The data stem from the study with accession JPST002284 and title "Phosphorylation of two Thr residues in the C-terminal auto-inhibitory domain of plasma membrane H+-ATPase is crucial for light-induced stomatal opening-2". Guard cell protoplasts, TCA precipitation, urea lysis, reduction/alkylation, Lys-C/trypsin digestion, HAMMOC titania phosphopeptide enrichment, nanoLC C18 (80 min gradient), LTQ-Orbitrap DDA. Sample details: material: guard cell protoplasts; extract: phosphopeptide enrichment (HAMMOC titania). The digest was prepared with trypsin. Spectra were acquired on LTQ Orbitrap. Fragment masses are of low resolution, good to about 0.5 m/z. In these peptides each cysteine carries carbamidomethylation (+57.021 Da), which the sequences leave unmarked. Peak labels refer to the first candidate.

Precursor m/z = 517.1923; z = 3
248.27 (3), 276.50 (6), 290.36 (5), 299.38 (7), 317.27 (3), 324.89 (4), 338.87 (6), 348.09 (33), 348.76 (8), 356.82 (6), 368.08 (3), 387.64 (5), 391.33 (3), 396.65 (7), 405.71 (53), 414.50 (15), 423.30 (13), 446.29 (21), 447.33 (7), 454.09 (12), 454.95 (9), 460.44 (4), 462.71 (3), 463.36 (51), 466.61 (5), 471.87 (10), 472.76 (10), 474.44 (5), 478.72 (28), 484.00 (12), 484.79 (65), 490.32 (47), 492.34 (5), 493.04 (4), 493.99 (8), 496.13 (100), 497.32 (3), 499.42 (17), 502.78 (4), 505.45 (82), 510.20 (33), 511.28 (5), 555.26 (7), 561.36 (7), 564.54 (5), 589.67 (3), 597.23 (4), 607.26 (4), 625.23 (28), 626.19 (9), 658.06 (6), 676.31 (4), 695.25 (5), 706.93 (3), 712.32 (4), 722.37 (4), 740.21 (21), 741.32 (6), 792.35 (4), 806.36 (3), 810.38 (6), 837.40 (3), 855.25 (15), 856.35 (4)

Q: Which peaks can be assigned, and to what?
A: {"423.30": "y3", "510.20": "y4", "625.23": "y5", "740.21": "y6", "855.25": "y7", "695.25": "b5", "348.09": "b5++", "810.38": "b6", "405.71": "b6++", "463.36": "b7++", "607.26": "y5-H2O", "597.23": "b5-H3PO4", "712.32": "b6-H3PO4", "356.82": "b6-H3PO4++", "414.50": "b7-H3PO4++", "454.09": "b7-H2O++", "471.87": "b8-H3PO4++ or y11+++", "484.79": "precursor-H3PO4+++", "511.28": "y4 isotope", "626.19": "y5 isotope", "741.32": "y6 isotope", "856.35": "y7 isotope"}

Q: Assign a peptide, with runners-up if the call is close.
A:
* HKS[+79.9663]FDDDDSTM[+15.9949]R | confident

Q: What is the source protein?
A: Protein STRUBBELIG-RECEPTOR FAMILY 7 (SRF7, Q9LUL4), residues 377 to 388 (not unique: other genes encoding it, 2).

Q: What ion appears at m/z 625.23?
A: m/z 625.23 corresponds to y5, i.e. the last 5 residues (DSTMR), charge 1+.

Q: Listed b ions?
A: b5, b6 and b7.

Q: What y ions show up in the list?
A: y3, y4, y5, y6 and y7.